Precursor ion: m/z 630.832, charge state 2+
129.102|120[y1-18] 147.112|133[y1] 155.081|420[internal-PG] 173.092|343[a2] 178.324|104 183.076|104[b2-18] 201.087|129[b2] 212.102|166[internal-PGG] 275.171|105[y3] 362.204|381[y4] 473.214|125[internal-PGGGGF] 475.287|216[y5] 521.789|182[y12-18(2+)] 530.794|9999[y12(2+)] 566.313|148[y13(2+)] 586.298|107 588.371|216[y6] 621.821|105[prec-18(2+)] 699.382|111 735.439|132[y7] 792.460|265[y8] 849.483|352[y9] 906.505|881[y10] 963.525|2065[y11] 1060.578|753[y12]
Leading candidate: EAPGGGGFLISGAK
Confidence in the match: firm, 99%
Modifications: none | Elemental formula: C56H89N15O18 | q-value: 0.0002 | Observed mass: 1259.649 Da | Stretches of unproven order: G12-A13

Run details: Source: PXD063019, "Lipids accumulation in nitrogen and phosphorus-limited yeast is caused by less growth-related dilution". The study covers Yarrowia lipolytica and Rhodotorula toruloides. Conditions of this sample: strain: IFO0880; material: cells; method: label-free data-dependent acquisition, Orbitrap Fusion Lumos. Protein cleavage by trypsin. Fragmentation by HCD.